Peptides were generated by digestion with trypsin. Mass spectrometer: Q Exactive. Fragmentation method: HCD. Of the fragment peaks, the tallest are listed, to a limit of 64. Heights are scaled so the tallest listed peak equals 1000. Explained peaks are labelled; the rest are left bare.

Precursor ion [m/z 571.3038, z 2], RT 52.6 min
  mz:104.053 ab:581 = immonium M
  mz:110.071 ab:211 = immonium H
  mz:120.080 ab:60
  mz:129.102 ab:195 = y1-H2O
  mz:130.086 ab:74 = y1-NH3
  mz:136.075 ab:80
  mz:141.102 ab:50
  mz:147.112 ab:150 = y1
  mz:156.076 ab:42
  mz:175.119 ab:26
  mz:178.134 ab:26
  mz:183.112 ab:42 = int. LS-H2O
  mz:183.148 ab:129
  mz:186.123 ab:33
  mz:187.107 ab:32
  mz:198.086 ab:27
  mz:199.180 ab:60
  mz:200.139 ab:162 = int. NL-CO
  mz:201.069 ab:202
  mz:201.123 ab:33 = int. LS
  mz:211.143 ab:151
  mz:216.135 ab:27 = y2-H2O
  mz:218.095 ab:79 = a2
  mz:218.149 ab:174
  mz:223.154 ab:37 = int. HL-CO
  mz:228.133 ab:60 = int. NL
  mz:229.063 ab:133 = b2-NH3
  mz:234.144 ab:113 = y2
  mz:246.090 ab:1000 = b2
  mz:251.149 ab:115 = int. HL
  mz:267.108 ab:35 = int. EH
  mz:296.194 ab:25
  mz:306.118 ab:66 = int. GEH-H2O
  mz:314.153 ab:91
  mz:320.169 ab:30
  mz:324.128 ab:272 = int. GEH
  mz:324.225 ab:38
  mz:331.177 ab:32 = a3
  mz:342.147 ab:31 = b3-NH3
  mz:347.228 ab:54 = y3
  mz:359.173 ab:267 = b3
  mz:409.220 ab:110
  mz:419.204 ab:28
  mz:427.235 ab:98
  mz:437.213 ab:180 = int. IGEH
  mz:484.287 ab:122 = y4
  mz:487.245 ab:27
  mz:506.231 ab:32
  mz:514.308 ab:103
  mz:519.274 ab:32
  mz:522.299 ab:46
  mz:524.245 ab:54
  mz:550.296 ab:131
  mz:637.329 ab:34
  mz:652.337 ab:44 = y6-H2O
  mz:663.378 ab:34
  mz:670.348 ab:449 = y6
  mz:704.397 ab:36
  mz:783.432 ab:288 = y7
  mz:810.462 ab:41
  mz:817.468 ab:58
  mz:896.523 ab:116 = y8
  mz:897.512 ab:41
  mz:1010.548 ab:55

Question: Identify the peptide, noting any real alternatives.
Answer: MNLIGEHLSK (99%)

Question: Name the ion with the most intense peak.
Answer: It is b2 at m/z 246.090: the first 2 residues (MN), charge 1+.